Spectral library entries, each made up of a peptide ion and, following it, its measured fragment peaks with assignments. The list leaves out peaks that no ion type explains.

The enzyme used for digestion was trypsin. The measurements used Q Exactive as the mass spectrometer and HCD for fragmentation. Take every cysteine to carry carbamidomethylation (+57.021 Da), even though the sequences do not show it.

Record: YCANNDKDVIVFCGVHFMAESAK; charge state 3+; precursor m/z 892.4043
  mz:185.165 ab:18 <VI-CO internal>
  mz:201.123 ab:17 <y2-NH3>
  mz:213.159 ab:17 <VI internal>
  mz:218.150 ab:37 <y2>
  mz:285.134 ab:29 <HF internal>
  mz:296.106 ab:22 <a2>
  mz:305.182 ab:71 <y3>
  mz:324.101 ab:87 <b2>
  mz:328.186 ab:16 <DVI internal>
  mz:365.127 ab:15 <FCG internal>
  mz:395.138 ab:24 <b3>
  mz:434.224 ab:21 <y4>
  mz:460.718 ab:55 <y8²⁺>
  mz:491.188 ab:20 <b8²⁺>
  mz:505.261 ab:38 <y5>
  mz:538.763 ab:16 <y10²⁺>
  mz:540.723 ab:14 <b9²⁺>
  mz:618.778 ab:27 <y11²⁺>
  mz:636.302 ab:55 <y6>
  mz:692.312 ab:34 <y12²⁺>
  mz:738.248 ab:19 <b6>
  mz:783.370 ab:90 <y7>
  mz:920.428 ab:99 <y8>
  mz:981.372 ab:30 <b8>
  mz:1019.498 ab:15 <y9>
  mz:1063.422 ab:14 <b9-NH3>
  mz:1076.518 ab:62 <y10>
  mz:1080.441 ab:100 <b9>
  mz:1176.568 ab:16 <y21²⁺>
  mz:1177.060 ab:29 <y21²⁺ iso1>
  mz:1193.525 ab:52 <b10>
  mz:1219.524 ab:14 <y11-NH3>
  mz:1236.549 ab:69 <y11>
  mz:1292.594 ab:34 <b11>
  mz:1383.617 ab:91 <y12>
  mz:1482.685 ab:51 <y13>
  mz:1595.775 ab:23 <y14>
Estimated probability: 99%